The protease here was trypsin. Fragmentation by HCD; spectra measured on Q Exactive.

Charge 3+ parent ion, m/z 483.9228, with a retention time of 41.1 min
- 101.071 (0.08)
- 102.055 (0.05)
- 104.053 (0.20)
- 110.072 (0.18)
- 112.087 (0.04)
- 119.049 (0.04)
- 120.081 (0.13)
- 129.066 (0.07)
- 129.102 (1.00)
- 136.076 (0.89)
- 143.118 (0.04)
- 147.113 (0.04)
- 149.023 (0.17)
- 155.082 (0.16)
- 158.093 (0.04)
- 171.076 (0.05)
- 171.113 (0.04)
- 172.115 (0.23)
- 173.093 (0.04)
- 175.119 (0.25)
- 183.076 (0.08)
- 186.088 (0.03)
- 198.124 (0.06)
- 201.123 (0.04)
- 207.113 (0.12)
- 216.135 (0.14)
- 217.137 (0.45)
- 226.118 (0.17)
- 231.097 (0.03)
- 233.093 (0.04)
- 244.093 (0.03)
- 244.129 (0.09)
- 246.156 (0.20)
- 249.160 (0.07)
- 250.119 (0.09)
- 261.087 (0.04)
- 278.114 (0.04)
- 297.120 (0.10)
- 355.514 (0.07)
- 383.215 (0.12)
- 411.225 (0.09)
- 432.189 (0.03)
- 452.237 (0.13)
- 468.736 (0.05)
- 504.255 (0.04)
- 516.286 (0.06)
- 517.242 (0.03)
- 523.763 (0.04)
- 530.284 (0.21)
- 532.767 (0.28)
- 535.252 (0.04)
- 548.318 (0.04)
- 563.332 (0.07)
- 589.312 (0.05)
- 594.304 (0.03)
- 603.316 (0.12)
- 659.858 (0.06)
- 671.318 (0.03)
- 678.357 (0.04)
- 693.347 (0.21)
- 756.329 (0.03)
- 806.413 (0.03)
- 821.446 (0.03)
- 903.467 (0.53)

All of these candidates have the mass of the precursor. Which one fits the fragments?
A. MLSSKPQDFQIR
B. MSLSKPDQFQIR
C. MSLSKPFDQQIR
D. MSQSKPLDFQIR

Result: A, MLSSKPQDFQIR. The b and y ion matches total 9 for A, 7 for B, 6 for C and 4 for D.

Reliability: very high, 99%
What each peak is: 101.071 (Imm-Q) | 104.053 (Imm-M) | 112.087 (Imm-R-NH3) | 120.081 (Imm-F) | 158.093 (y1-NH3) | 175.119 (y1) | 217.137 (a2) | 452.237 (y7^2+) | 516.286 (y8^2+) | 563.332 (y4) | 603.316 (y10^2+) | 659.858 (y11^2+) | 678.357 (y5) | 806.413 (y6) | 903.467 (y7)